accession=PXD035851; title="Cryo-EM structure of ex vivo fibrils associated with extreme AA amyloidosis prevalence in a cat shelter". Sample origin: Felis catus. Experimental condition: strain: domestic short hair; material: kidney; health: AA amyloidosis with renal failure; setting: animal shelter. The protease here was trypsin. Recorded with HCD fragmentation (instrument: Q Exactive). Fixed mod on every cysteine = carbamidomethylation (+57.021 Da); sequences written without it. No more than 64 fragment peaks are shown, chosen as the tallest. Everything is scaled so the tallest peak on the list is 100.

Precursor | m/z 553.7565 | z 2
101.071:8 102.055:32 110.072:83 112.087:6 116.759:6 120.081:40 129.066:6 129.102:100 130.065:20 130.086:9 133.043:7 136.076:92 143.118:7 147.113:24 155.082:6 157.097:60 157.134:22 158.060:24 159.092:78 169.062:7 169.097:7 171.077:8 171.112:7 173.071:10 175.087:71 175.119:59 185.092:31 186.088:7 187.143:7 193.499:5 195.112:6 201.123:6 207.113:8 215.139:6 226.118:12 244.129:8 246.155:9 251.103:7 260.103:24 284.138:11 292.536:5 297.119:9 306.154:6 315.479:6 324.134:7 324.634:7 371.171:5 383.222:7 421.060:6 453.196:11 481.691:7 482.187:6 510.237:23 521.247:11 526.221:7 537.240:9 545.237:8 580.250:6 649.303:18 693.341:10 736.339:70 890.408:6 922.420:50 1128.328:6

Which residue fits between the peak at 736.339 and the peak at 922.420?
The difference is 186.081, which corresponds to tryptophan (W), residue mass 186.079.

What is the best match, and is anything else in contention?
SPWSQCSVR (almost certain)

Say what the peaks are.
101.071 [Q immonium], 112.087 [R-NH3 immonium], 133.043 [C(cam) immonium], 157.097 [a2], 159.092 [W immonium], 175.119 [y1], 185.092 [b2], 371.171 [b3], 453.196 [y7-NH3 2+], 510.237 [y8 2+], 521.247 [y4], 545.237 [precursor-NH3 2+], 649.303 [y5], 736.339 [y6], 922.420 [y7]

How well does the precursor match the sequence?
We calculate m/z 553.7560, so the error is +0.9 ppm.

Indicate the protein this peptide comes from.
PLAC domain-containing protein (ADAMTSL4, A0ABI7ZRL4), residues 776 to 784.

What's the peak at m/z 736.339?
At m/z 736.339: y6, corresponding to the last 6 residues (SQCSVR), charge 1+.